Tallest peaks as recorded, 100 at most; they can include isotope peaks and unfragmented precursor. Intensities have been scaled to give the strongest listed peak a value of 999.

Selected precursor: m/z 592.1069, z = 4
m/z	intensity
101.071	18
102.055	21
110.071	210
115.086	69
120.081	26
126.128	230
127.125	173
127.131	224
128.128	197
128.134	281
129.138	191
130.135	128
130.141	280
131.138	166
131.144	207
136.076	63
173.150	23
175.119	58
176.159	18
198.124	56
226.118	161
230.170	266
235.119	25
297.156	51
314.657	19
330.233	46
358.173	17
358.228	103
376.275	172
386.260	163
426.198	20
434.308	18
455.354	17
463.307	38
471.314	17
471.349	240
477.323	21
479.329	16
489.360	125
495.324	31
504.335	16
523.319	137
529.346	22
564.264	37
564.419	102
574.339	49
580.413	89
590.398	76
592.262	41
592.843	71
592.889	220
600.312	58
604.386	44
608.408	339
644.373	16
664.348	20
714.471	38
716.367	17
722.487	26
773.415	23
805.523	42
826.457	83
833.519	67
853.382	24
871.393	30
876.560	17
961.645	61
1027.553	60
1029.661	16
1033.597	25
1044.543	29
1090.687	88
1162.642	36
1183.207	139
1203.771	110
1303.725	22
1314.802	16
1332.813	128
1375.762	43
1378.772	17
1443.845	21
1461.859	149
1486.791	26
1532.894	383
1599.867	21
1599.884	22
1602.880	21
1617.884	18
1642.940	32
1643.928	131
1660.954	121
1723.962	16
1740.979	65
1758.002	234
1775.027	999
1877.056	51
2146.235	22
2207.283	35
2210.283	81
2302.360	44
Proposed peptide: LK(+229.16)HPQAEEIEK(+229.16)DIK(+229.16)
Match probability: 99%
Mods: a TMT 6/10/11-plex tag on K2, a TMT 6/10/11-plex tag on K11 and a TMT 6/10/11-plex tag on K14; Molecular formula: C98[13C]12H184N23[15N]3O30; Monoisotopic mass: 2364.3985 Da; Precursor error: -0.0 ppm; Cleavages seen: 12 of 13; Organism: Homo sapiens; Measured neutral mass: 2364.398 Da
Annotated peaks:
101.071  Imm-Q
102.055  Imm-E
110.071  Imm-H
126.128  tag reporter
127.125  tag reporter
127.131  tag reporter
128.128  tag reporter
128.134  tag reporter
129.138  tag reporter
130.135  tag reporter
130.141  tag reporter
131.138  tag reporter
131.144  tag reporter
198.124  int PQ-CO
226.118  int PQ
230.170  whole tag
235.119  int HP
297.156  int PQA
376.275  y(1)
426.198  int PQAE
471.349  b(2)
489.360  y(2)
495.324  int K(+229.16)H
580.413  a(3)
590.398  b(3)-H2O
604.386  y(3)
608.408  b(3)
805.523  a(5)
833.519  b(5)
961.645  y(4)
1033.597  b(7)
1090.687  y(5)
1162.642  b(8)
1183.207  parent 2+
1203.771  y(6)
1314.802  y(7)-H2O
1332.813  y(7)
1443.845  y(8)-H2O
1461.859  y(8)
1532.894  y(9)
1642.940  y(10)-H2O
1643.928  y(10)-NH3
1660.954  y(10)
1740.979  y(11)-NH3
1758.002  y(11)
1877.056  b(12)

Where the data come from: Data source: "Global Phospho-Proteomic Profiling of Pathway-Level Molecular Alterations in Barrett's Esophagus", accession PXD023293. Sample source (organism): Homo sapiens. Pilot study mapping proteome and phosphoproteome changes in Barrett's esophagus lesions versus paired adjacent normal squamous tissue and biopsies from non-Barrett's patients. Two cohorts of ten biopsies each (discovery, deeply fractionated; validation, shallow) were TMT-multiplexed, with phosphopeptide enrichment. Recorded for this sample: material: esophageal biopsy; multiplexed: Barrett's esophagus, paired adjacent normal and non-Barrett's control biopsies. Protease for the digest: trypsin. Note that the instrument was Q Exactive HF-X. Multiply charged fragments may be listed at their singly charged m/z, since the data were charge-deconvoluted.